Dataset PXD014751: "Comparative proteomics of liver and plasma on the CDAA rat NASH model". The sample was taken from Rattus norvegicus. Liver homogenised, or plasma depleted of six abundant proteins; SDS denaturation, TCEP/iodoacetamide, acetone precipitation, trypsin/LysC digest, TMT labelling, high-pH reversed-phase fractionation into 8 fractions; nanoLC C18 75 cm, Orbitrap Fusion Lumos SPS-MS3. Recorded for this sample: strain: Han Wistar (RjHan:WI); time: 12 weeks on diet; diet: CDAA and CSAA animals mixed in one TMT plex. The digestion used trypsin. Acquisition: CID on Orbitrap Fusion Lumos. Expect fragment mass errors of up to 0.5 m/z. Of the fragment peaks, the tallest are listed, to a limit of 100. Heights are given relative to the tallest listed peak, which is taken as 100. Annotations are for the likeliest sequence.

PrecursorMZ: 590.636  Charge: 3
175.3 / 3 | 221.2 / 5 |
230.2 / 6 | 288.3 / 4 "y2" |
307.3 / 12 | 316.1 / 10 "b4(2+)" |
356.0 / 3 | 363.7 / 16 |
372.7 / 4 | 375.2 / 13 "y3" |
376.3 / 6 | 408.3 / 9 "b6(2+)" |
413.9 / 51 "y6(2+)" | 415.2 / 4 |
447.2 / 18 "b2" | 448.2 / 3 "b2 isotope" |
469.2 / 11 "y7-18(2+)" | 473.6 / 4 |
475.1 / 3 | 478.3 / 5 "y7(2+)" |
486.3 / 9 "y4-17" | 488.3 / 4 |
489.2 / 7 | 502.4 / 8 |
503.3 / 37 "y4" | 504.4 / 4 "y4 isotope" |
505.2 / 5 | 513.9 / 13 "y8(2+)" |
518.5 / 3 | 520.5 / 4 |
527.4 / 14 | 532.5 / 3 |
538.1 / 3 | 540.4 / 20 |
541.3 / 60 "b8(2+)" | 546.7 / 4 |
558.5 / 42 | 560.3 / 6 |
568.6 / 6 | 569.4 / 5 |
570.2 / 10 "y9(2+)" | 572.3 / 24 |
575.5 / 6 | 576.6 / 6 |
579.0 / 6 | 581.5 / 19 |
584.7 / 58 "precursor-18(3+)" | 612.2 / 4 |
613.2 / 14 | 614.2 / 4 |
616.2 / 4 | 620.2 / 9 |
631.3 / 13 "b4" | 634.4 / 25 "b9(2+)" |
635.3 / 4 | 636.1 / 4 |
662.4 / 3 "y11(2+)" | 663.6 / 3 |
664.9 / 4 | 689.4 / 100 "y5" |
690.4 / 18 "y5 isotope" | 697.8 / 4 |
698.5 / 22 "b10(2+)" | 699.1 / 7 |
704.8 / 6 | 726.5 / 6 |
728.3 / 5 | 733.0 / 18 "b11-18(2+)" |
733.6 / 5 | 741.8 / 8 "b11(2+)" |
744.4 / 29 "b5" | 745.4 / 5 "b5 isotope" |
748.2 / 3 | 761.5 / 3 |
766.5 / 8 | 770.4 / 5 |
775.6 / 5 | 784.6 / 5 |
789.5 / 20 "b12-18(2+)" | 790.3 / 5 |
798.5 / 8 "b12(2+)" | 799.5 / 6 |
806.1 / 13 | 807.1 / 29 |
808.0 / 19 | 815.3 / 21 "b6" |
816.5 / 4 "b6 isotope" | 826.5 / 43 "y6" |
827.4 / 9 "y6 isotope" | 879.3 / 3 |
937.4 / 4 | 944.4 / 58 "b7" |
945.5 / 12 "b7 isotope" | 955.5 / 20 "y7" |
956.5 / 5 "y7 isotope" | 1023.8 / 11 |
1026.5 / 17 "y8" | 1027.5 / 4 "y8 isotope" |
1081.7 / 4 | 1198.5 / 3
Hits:
  [+229.1629]-GC[+57.0215]PSLAEHWQSIR (confidence 99%)
Mods: a TMT 6/10/11-plex tag on the N-terminus and carbamidomethylation on C2
Molecular formula: C74[13C]4H121N22[15N]O22S
Monoisotopic mass: 1768.8882 Da
Share of listed intensity explained: 62%
Bonds covered: 10 of 12
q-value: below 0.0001
Protein's organism: Rattus norvegicus
Measured neutral mass: 1768.886 Da